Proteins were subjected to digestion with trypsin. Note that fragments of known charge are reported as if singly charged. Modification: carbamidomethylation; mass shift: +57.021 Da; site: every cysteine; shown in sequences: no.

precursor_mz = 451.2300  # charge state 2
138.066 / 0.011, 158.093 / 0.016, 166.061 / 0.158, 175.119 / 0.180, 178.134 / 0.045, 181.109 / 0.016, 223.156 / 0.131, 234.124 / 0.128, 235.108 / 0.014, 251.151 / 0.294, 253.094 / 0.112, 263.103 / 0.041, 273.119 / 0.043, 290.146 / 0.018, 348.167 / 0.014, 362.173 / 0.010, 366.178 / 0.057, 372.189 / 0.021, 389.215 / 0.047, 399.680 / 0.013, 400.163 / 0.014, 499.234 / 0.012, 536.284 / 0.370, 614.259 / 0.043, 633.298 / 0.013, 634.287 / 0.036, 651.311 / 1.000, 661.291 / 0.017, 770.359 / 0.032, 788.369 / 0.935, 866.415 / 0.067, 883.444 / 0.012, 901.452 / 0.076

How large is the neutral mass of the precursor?
The neutral mass is 900.445 Da, from (m/z − 1.00728) × 2.

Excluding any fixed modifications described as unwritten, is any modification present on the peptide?
No.

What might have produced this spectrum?
LHDFVDR (firm, 99%)

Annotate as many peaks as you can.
{"y1": 175.119, "y2": 290.146, "y3": 389.215, "y4": 536.284, "y5": 651.311, "y6": 788.369, "b2": 251.151, "b3": 366.178, "y1-NH3": 158.093, "y2-NH3": 273.119, "y3-NH3": 372.189, "y5-H2O": 633.298, "y5-NH3": 634.287, "y6-H2O": 770.359, "b3-H2O": 348.167, "a2": 223.156, "prec": 901.452, "internal-DF-CO": 235.108, "internal-HD": 253.094, "internal-DF": 263.103, "internal-DFV": 362.173, "internal-HDF": 400.163, "internal-HDFV": 499.234}

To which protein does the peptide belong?
RNA helicase (LOC118265968, A0A9R0DPA6, Spodoptera frugiperda), residues 318 to 324; number of other genes with the same peptide: 2.

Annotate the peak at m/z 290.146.
The signal at m/z 290.146 is annotated y2: the last 2 residues (DR), charge 1+.

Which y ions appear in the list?
y1, y2, y3, y4, y5 and y6.

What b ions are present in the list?
b2 and b3.